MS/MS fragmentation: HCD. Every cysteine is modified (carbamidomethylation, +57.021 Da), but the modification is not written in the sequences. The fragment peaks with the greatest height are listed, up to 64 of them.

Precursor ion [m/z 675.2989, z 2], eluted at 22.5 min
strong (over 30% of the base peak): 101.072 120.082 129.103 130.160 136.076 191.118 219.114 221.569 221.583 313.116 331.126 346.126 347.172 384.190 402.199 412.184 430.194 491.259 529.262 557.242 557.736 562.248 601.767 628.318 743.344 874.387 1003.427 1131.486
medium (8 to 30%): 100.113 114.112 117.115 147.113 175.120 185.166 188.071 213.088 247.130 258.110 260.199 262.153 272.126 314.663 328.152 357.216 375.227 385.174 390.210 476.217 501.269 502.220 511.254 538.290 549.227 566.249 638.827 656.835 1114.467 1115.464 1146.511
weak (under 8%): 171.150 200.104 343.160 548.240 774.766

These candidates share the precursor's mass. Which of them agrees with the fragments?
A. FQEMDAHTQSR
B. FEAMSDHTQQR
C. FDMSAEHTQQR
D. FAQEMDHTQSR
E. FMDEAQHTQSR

Choice D (FAQEMDHTQSR).

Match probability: 99%
Explained peaks: Imm-Q at 101.072; Imm-F at 120.082; y(1) at 175.120; a(2) at 191.118; b(2) at 219.114; y(2) at 262.153; y(5)²⁺ at 314.663; b(3) at 347.172; y(3) at 390.210; b(4) at 476.217; y(4) at 491.259; y(8)²⁺ at 502.220; y(9)-H2O²⁺ at 557.242; y(9)-NH3²⁺ at 557.736; y(9)²⁺ at 566.249; y(10)²⁺ at 601.767; y(5) at 628.318; y(6) at 743.344; y(7) at 874.387; y(8) at 1003.427; y(9)-NH3 at 1114.467; y(9)-NH3 iso1 at 1115.464; y(9) at 1131.486